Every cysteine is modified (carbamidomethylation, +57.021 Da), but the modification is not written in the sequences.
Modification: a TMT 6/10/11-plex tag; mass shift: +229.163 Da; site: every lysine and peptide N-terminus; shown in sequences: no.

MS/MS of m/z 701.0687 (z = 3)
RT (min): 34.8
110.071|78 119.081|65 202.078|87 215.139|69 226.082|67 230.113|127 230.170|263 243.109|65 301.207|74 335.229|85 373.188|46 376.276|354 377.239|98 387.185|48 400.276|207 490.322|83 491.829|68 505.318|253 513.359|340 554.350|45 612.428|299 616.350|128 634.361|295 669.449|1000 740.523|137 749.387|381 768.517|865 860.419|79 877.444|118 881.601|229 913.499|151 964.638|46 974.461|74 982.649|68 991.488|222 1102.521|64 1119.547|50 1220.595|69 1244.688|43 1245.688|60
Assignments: 376.28 -> y1 +K | 505.32 -> y2 +E | 634.36 -> y3 +E | 749.39 -> y4 +D | 877.44 -> y5 +Q | 991.49 -> y6 +N | 1119.55 -> y7 +Q | 1220.60 -> y8 +T | 301.21 -> b1 +A | 400.28 -> b2 +V | 513.36 -> b3 +L | 612.43 -> b4 +V | 669.45 -> b5 +G | 768.52 -> b6 +V | 881.60 -> b7 +I | 982.65 -> b8 +T | 616.35 -> y3-H2O | 860.42 -> y5-NH3 | 974.46 -> y6-NH3 | 1102.52 -> y7-NH3 | 964.64 -> b8-H2O | 740.52 -> a6 | 215.14 -> int IT | 230.11 -> int TQ | 243.11 -> int QN | 230.17 -> intact tag
Leading candidate: AVLVGVITQNQDEEK, 99%
Mods: only the fixed ones | Chemical formula: C86[13C]8H159N21[15N]2O30 | Calculated monoisotopic mass: 2100.1832 Da | Intensity explained: 85% | Source protein: GTPase HflX (hflX, A0AAD0YY08) | Protein positions: 12-26 | Residues whose order the peaks leave open: none

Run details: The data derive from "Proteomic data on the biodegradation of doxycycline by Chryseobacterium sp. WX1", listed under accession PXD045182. The sample was prepared from Chryseobacterium sp. P567. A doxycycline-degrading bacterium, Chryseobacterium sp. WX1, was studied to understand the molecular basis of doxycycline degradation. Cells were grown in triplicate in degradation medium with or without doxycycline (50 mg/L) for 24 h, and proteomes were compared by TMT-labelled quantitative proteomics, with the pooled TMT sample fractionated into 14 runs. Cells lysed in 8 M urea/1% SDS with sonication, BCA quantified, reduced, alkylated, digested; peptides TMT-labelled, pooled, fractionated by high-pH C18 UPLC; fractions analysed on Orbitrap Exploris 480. Cleavage enzyme: trypsin. Which instrument and fragmentation? Orbitrap Exploris 480 and HCD.